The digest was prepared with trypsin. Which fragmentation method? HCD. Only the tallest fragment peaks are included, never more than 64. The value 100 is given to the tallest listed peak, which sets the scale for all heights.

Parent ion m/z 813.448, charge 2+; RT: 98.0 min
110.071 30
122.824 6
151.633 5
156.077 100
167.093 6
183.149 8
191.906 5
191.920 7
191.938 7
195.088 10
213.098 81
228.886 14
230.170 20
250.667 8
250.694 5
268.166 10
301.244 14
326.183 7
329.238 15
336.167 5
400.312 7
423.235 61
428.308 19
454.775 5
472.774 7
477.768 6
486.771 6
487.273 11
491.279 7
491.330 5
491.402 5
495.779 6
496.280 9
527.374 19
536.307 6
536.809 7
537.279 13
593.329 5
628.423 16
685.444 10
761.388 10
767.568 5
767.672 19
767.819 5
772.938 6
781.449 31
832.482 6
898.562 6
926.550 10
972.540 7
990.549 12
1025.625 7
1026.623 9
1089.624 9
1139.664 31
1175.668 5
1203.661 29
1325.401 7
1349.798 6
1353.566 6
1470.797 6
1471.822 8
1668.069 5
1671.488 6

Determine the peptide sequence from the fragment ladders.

Precursor at m/z 813.448 and 2+, hence neutral mass 1624.881 Da.

y-ion series, C-terminus onward, starting at 19.018 (water plus a proton):
y1 156.077: +137.059 = H
y2 213.098: +57.021 = G
y3 326.183: +113.085 = L/I
y4 423.235: +97.052 = P
y5 537.279: +114.044 = N
Intact peptide (MH+) less the final y ion: 1088.61 = an unread stretch

The b-ion series, read from the N-terminus, with a start of 1.007 (one proton):
b1 329.238: +328.231 = V with the terminal +229.16
b2 428.308: +99.070 = V
b3 527.374: +99.066 = V
b4 628.423: +101.049 = T
b5 685.444: +57.021 = G
b6 832.482: +147.038 = M(+15.99)
b8 990.549: +158.067 = a mass that would fit A + S, or G + T
b9 1089.624: +99.075 = V
b10 1203.661: +114.037 = N

That gives [TMT6plex]-VVVTGM[Oxidation]<158.067>VNPLGH; these steps do not settle the rest. Each L may be isoleucine.

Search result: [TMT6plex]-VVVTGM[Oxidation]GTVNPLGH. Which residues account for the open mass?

- GT: calculated 158.069, observed 158.067
Total: 1624.881 Da calculated, 1624.881 Da from the precursor.

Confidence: 99%
Peak annotations: [(156.08, "y1"), (213.10, "y2"), (326.18, "y3"), (423.24, "y4"), (537.28, "y5"), (329.24, "b1"), (428.31, "b2"), (527.37, "b3"), (628.42, "b4"), (685.44, "b5"), (832.48, "b6"), (990.55, "b8"), (1089.62, "b9"), (1203.66, "b10"), (195.09, "y2-H2O"), (926.55, "b8-CH4SO"), (972.54, "b8-H2O"), (1025.63, "b9-CH4SO"), (1139.66, "b10-CH4SO"), (1349.80, "b12-CH4SO"), (301.24, "a1"), (400.31, "a2"), (1175.67, "a10"), (781.45, "precursor-CH4SO++"), (268.17, "PLG internal"), (110.07, "immonium H"), (230.17, "cleaved tag"), (1026.62, "b9-CH4SO iso1")]